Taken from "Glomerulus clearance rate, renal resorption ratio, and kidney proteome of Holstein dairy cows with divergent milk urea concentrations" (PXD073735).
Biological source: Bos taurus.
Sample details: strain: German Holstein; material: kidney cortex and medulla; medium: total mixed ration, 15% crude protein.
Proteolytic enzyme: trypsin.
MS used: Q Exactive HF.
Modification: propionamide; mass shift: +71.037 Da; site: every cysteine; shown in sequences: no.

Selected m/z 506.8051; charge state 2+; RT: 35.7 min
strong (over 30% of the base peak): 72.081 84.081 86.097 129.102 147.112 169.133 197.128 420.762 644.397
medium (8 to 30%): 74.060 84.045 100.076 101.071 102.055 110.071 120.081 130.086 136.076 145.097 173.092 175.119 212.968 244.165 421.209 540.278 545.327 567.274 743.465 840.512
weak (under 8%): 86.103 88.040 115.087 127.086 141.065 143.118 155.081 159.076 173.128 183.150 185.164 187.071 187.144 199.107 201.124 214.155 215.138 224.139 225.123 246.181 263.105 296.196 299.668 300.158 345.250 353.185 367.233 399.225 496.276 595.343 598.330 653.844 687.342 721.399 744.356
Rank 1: ATPVVAEVVK [99%]
Modified residues: none; Molecular formula: C46H81N11O14; Calculated mass: 1011.5964 Da; Error: -0.8 ppm; Intensity explained: 48%; Bonds covered: 7 of 9; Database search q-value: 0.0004; Source protein: H/ACA ribonucleoprotein complex subunit DKC1 (DKC1, A7YWH5); Protein positions: 434-443; Taxon: Bos taurus; Precursor neutral mass: 1011.596 Da; Order not fixed by the main ion series: A1-T2, A6-E7
Annotation: imm. V 72.081; imm. T 74.060; imm. E-H2O 84.045; imm. K-NH3 84.081; imm. E 102.055; y1-H2O 129.102; y1-NH3 130.086; a2 145.097; y1 147.112; b2-H2O 155.081; b2 173.092; y2 246.181; PVV internal 296.196; y3 345.250; PVVA internal 367.233; VVAE internal 399.225; y8++ 420.762; PVVAE internal 496.276; y5 545.327; PVVAEV internal 595.343; y6 644.397; y7 743.465; y8 840.512